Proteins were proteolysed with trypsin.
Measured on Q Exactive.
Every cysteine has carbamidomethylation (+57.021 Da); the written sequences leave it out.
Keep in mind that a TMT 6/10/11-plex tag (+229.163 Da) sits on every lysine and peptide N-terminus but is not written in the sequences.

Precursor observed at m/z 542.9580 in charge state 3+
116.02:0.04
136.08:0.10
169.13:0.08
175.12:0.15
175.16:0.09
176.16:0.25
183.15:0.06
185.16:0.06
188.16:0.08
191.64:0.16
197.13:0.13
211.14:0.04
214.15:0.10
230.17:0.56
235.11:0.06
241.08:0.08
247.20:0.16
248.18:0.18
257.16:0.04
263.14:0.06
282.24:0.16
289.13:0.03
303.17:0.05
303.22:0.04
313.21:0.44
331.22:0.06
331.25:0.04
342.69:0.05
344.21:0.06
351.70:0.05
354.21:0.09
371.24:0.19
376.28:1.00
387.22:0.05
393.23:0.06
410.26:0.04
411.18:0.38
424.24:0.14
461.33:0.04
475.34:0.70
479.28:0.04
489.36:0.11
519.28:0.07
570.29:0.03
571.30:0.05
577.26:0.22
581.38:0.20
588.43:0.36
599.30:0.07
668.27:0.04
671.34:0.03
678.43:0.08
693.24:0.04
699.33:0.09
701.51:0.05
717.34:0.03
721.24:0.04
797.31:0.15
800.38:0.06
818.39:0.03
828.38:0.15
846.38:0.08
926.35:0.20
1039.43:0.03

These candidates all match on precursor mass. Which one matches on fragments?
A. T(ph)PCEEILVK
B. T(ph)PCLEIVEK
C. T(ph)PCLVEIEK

(A)

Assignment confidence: 99%
Annotated peaks:
mz,ion
230.17,cleaved tag
376.28,y1
410.26,b2-H3PO4
411.18,b1
475.34,y2
570.29,b3-H3PO4
588.43,y3
668.27,b3
699.33,b4-H3PO4
701.51,y4
797.31,b4
828.38,b5-H3PO4
926.35,b5
1039.43,b6